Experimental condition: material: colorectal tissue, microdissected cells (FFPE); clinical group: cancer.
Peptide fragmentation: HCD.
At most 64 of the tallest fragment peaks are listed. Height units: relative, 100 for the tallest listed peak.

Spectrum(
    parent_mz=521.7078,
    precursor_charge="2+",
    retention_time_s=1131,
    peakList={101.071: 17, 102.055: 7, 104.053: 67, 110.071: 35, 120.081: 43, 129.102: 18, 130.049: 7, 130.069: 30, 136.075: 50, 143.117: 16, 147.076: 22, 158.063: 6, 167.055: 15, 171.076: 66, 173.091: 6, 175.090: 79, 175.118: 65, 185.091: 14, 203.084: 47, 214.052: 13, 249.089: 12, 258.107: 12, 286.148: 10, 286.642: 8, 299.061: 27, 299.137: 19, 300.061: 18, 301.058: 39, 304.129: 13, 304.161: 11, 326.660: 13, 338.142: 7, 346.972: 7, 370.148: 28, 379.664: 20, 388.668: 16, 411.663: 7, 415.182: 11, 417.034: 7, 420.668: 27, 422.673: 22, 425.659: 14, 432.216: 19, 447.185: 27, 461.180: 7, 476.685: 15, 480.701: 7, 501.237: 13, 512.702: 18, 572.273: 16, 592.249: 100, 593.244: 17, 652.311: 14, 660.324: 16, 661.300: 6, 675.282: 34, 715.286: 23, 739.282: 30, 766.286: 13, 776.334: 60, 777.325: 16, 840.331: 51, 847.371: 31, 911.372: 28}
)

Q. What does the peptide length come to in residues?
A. The peptide is 8 residues long.

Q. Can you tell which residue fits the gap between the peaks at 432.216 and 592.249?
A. The residue mass of cysteine (C) with carbamidomethylation is 160.031, which matches the gap of 160.033.

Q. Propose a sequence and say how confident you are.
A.
1. MATM[Oxidation]C[Carbamidomethyl]QER (confident, 99%)

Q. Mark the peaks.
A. 175.118 y1, 304.161 y2, 432.216 y3, 592.249 y4, 739.282 y5, 370.148 y5²⁺, 840.331 y6, 420.668 y6²⁺, 911.372 y7, 203.084 b2, 304.129 b3, 286.148 y2-H2O, 675.282 y5-CH4SO, 776.334 y6-CH4SO, 388.668 y6-CH4SO²⁺, 411.663 y6-H2O²⁺, 847.371 y7-CH4SO, 447.185 y7-H2O²⁺, 175.090 a2, 512.702 precursor-H2O²⁺, 173.091 AT internal, 249.089 TM[Oxidation] internal, 258.107 QE internal, 101.071 imm. Q, 102.055 imm. E, 104.053 imm. M

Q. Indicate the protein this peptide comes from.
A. tRNA N6-adenosine threonylcarbamoyltransferase (OSGEP, Q9NPF4), residues 273 to 280.

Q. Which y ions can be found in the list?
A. y1, y2, y3, y4, y5, y6 and y7.

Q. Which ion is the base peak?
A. At m/z 592.249 the ion is y4, which denotes the last 4 residues (CQER), charge 1+.

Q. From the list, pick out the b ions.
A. b2 and b3.